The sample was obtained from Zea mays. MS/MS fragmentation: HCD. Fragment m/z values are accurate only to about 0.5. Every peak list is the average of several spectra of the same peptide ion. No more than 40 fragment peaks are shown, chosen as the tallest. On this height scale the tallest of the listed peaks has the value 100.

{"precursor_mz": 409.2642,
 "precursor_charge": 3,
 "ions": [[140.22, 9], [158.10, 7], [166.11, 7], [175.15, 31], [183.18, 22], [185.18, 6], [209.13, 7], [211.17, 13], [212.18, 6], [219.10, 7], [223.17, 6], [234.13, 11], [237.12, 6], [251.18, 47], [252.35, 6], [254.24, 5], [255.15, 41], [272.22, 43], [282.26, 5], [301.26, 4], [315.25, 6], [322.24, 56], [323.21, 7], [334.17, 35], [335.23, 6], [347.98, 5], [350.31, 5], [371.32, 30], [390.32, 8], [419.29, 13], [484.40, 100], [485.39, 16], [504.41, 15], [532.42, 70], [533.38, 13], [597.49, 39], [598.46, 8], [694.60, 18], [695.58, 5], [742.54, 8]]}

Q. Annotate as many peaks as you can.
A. y1 +R at 175.15, y2 +P at 272.22, y3 +V at 371.32, y4 +L at 484.40, y5 +L at 597.49, y6 +P at 694.60, y6^2+ at 347.98, b2 +LH at 251.18, b3 +A at 322.24, b4 +P at 419.29, b5 +L at 532.42, b6^2+ +P at 315.25, b7 +L at 742.54, y1-NH3 at 158.10, y2-H2O at 254.24, a2 at 223.17, a5 at 504.41, y4 13C at 485.39, b5 13C at 533.38, y5 13C at 598.46, y6 13C at 695.58

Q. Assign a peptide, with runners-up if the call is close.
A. LHAPLPLLVPR
Probability correct: 99%
Other possibilities: n/a

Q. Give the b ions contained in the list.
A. b2, b3, b4, b5, b6 and b7.